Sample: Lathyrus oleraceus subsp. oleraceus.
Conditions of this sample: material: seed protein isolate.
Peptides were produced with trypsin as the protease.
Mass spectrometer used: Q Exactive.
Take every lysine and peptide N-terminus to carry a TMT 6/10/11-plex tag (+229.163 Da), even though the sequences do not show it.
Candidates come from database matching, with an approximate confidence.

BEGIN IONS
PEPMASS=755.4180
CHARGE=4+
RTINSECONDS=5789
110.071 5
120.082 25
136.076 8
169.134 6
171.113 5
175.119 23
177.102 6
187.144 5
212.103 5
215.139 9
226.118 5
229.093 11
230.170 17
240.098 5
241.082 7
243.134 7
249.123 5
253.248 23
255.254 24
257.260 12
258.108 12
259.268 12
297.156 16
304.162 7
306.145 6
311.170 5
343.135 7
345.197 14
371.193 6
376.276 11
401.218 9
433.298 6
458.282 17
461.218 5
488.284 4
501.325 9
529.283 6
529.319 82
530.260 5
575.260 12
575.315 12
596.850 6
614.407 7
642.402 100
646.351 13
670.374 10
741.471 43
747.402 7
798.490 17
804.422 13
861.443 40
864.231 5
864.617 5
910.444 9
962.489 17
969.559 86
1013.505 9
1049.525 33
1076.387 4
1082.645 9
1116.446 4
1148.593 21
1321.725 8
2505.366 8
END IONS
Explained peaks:
| m/z | ion |
|---|---|
| 120.082 | immonium F |
| 171.113 | internal GL |
| 175.119 | y1 |
| 187.144 | internal TI-CO |
| 215.139 | internal TI |
| 229.093 | internal GNG |
| 230.170 | whole tag |
| 240.098 | internal QE-H2O |
| 243.134 | internal EL |
| 249.123 | internal FT |
| 258.108 | internal QE |
| 304.162 | y2 |
| 306.145 | internal GFT |
| 345.197 | b1 |
| 371.193 | internal LQE |
| 458.282 | b2 |
| 488.284 | y4 |
| 501.325 | a3 |
| 529.319 | b3 |
| 575.315 | y5 |
| 614.407 | a4 |
| 642.402 | b4 |
| 646.351 | y6 |
| 741.471 | b5 |
| 747.402 | y7 |
| 798.490 | b6 |
| 804.422 | y8 |
| 861.443 | y9 |
| 962.489 | y10 |
| 969.559 | b8 |
| 1049.525 | y11 |
| 1082.645 | b9 |
| 1148.593 | y12 |
| 1321.725 | b11-H2O |
Proposed peptides:
1. DLALVGNGLQELGFTIVSTGGTASALER [99%]
PTMs: only the fixed ones; Molecular formula: C129[13C]4H221N34[15N]O44; Share of listed intensity explained: 73%; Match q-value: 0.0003; Source protein: MGS-like domain-containing protein (KIW84_056180, A0A9D5AKZ2); Residues: 91-118; Taxon: Pisum sativum; Neutral mass: 3017.643 Da; Order not shown by the fragments: N7-G8, Q10-I16, A25-L26